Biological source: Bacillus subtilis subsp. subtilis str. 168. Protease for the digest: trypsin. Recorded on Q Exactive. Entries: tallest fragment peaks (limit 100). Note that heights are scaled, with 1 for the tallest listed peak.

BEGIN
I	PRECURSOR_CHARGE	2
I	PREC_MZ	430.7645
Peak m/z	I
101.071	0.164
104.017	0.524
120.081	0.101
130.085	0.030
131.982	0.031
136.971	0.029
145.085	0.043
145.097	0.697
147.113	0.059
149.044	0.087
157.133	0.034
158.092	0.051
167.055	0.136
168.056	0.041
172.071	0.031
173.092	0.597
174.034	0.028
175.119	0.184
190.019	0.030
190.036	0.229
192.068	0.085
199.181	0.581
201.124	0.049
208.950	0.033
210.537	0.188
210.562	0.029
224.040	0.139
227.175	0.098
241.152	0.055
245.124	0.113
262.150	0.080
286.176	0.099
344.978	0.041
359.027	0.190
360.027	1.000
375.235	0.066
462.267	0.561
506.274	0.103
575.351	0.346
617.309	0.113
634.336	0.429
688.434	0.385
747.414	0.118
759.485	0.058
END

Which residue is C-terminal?
R, that is, arginine.

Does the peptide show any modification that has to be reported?
Negative.

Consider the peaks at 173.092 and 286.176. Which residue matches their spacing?
The gap amounts to 113.084; the matching residue is leucine or isoleucine (L/I) at residue mass 113.084.

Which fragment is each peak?
175.119 [y1], 262.150 [y2], 375.235 [y3], 462.267 [y4], 575.351 [y5], 688.434 [y6], 173.092 [b2], 286.176 [b3], 158.092 [y1-NH3], 245.124 [y2-NH3], 145.097 [a2], 199.181 [int(LI-CO)], 201.124 [int(IS)], 227.175 [int(LI)]

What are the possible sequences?
TALISLSR, probability 99%

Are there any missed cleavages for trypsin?
Missed cleavages: none.

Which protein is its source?
Uncharacterized oxidoreductase YvrD (yvrD, O34782), residues 159 to 166.